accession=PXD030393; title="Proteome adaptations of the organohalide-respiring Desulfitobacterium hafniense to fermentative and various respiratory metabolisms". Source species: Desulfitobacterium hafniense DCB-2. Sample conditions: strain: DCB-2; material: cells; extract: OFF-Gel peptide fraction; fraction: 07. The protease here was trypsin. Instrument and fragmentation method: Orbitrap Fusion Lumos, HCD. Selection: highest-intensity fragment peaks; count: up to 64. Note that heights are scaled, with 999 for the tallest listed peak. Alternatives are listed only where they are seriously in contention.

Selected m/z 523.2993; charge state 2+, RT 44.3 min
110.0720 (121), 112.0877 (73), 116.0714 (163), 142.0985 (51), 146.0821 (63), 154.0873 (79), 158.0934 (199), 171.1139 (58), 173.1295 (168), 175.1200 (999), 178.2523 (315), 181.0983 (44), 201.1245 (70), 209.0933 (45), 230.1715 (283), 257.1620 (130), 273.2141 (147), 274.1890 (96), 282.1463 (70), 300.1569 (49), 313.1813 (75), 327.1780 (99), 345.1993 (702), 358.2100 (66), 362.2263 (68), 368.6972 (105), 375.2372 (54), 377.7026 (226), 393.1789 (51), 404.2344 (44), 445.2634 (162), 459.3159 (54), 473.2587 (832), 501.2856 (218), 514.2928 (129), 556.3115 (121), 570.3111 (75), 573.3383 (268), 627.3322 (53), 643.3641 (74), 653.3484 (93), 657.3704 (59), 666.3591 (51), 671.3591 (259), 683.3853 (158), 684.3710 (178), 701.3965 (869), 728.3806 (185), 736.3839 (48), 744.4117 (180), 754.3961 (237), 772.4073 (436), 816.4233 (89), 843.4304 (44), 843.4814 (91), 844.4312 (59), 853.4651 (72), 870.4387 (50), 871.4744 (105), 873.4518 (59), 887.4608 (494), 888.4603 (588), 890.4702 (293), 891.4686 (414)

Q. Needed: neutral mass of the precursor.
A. 1044.584 Da, obtained as 2 × (m/z − 1.00728).

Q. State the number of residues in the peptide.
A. 7 amino acid residues.

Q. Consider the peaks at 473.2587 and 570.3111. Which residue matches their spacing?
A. With a residue mass of 97.0528, proline (P) matches the gap of 97.0524.

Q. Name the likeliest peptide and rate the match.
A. (tmt)-DQPTTVR
Confidence in the match: 99%

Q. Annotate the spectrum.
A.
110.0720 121 unknown
112.0877 73 imm. R-NH3
116.0714 163 unknown
142.0985 51 unknown
146.0821 63 unknown
154.0873 79 unknown
158.0934 199 y1-NH3
171.1139 58 unknown
173.1295 168 internal-TV-CO
175.1200 999 y1
178.2523 315 unknown
181.0983 44 unknown
201.1245 70 internal-TV
209.0933 45 unknown
230.1715 283 tag ion
257.1620 130 y2-NH3
273.2141 147 unknown
274.1890 96 y2
282.1463 70 internal-PTT-H2O
300.1569 49 internal-PTT
313.1813 75 unknown
327.1780 99 unknown
345.1993 702 b1
358.2100 66 y3-NH3
362.2263 68 unknown
368.6972 105 unknown
375.2372 54 y3
377.7026 226 unknown
393.1789 51 unknown
404.2344 44 unknown
445.2634 162 a2
459.3159 54 unknown
473.2587 832 b2
501.2856 218 unknown
514.2928 129 precursor-H2O^2
556.3115 121 y5-NH3
570.3111 75 b3
573.3383 268 y5
627.3322 53 unknown
643.3641 74 a4
653.3484 93 b4-H2O
657.3704 59 unknown
666.3591 51 unknown
671.3591 259 b4
683.3853 158 y6-H2O
684.3710 178 y6-NH3
701.3965 869 y6
728.3806 185 unknown
736.3839 48 unknown
744.4117 180 a5
754.3961 237 b5-H2O
772.4073 436 b5
816.4233 89 unknown
843.4304 44 unknown
843.4814 91 a6
844.4312 59 unknown
853.4651 72 b6-H2O
870.4387 50 unknown
871.4744 105 b6
873.4518 59 unknown
887.4608 494 unknown
888.4603 588 unknown
890.4702 293 unknown
891.4686 414 unknown

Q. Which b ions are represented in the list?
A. b1, b2, b3, b4, b5 and b6.

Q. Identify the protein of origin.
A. Transcriptional regulator, MarR family (Dhaf_1651, B8FPH2), residues 62 to 68.